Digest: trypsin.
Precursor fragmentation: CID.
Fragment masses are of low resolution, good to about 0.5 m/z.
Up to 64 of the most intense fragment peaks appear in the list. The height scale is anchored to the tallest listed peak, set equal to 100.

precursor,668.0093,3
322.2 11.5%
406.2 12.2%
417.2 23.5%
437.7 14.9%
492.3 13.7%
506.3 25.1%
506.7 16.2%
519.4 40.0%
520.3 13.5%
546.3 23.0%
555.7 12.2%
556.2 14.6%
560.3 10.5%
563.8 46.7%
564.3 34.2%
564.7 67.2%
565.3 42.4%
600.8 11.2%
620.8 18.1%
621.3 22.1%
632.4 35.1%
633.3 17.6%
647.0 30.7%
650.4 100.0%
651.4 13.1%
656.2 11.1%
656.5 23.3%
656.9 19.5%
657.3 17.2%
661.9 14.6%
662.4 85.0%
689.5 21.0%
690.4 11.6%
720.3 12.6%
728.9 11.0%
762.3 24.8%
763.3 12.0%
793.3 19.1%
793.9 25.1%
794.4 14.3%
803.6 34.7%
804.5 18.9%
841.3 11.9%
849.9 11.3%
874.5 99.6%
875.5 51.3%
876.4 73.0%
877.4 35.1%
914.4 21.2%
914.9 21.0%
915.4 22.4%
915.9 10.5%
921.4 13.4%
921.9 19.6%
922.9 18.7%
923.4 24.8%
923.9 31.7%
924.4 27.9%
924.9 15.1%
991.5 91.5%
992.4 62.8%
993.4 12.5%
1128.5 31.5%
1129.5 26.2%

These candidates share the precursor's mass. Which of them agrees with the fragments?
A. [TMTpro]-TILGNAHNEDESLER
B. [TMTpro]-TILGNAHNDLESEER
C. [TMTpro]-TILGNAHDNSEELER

Choose C, [TMTpro]-TILGNAHDNSEELER. Series b and y, matched ions: 18 for A, 18 for B and 21 for C.

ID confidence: confident, 99%
Interpreted peaks: 406.2 = b1, 417.2 = y3, 506.3 = b7²⁺, 519.4 = b2, 520.3 = b2+i, 546.3 = y4, 563.8 = b8²⁺, 564.7 = y9²⁺, 621.3 = b9²⁺, 632.4 = b3, 633.3 = b3+i, 657.3 = y11²⁺ or y5-H2O, 662.4 = parent-H2O³⁺, 689.5 = b4, 690.4 = b4+i, 728.9 = b11²⁺, 762.3 = y6, 763.3 = y6+i, 793.9 = b12²⁺, 803.6 = b5, 804.5 = b5+i, 849.9 = b13²⁺, 874.5 = b6, 875.5 = b6+i, 876.4 = y7, 877.4 = y7+i, 914.4 = b14²⁺, 991.5 = y8, 992.4 = y8+i, 1128.5 = y9, 1129.5 = y9+i